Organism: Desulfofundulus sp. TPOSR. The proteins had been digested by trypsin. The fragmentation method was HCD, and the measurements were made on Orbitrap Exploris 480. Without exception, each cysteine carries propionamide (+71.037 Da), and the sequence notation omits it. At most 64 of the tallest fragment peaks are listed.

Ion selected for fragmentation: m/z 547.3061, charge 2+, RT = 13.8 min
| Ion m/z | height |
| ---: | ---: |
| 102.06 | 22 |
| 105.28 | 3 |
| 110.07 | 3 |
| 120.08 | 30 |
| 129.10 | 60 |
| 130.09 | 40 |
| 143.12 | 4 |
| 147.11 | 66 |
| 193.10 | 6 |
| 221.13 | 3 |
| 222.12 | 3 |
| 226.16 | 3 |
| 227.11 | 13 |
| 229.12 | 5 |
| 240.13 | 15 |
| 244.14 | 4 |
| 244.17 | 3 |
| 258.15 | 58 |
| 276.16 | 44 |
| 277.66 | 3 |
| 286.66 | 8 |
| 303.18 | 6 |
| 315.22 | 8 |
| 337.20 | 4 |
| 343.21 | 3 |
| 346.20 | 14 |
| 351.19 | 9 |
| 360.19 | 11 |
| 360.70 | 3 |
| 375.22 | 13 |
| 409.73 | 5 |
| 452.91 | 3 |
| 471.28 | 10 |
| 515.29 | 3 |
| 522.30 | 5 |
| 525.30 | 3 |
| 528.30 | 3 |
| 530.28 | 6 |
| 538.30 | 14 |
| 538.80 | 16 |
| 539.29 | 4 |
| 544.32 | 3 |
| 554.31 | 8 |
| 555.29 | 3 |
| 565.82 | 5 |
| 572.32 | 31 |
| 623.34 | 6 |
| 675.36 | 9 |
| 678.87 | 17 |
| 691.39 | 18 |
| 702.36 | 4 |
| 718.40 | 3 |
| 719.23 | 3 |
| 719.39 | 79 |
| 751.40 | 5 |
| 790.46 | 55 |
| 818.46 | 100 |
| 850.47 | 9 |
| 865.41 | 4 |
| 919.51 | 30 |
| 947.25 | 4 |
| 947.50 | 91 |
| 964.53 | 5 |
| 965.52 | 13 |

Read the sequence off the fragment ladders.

Precursor: m/z 547.3061; charge: 2+; neutral mass: 1092.598 Da.

y series, C-terminal residue first, counted from water plus a proton (19.018):
y1 147.11: +128.09 = K
y2 276.16: +129.05 = E
y3 375.22: +99.06 = V
y4 522.30: +147.08 = F
y5 623.34: +101.04 = T
y6 751.40: +128.06 = Q
y7 850.47: +99.07 = V
From the end of the y ladder to the whole peptide (MH+): 243.13 = maybe D + K, or R + S; order not shown

b series from the N-terminal end, starting value H+ (1.007):
b2 244.14: +243.13 = maybe D + K, or R + S; order not shown
b3 343.21: +99.07 = V
b4 471.28: +128.07 = Q
b5 572.32: +101.04 = T
b6 719.39: +147.07 = F
b7 818.46: +99.07 = V
b8 947.50: +129.04 = E
From the final b ion to the full peptide (MH+, water subtracted): 128.09 = K

So far the sequence reads [243.13 Da]VQTFVEK, with masses in place of the unread parts.

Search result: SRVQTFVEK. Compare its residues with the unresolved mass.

SR accounts for the 243.13 gap (calc. 243.133).
Whole peptide: calculated 1092.593 Da, measured 1092.598.

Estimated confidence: confident
What each peak is:
ion	m/z
b7	818.46
b8	947.50
b6	719.39
y1	147.11
y1-H2O	129.10
y2-H2O	258.15
a7	790.46
y2	276.16
y1-NH3	130.09
b5	572.32
a8	919.51
immonium F	120.08
immonium E	102.06
a6	691.39
prec-NH3++	538.80
prec-H2O++	538.30
y3	375.22
b2-NH3	227.11
b6++	360.19
b4	471.28
y7	850.47
b6-H2O++	351.19
b5++	286.66
b5-H2O	554.31
a3	315.22
y5	623.34
int VE	229.12
b7++	409.73
y4	522.30
y6	751.40
b2	244.14
b6-NH3	702.36
b5-H2O++	277.66
a5	544.32
b3	343.21
b5-NH3	555.29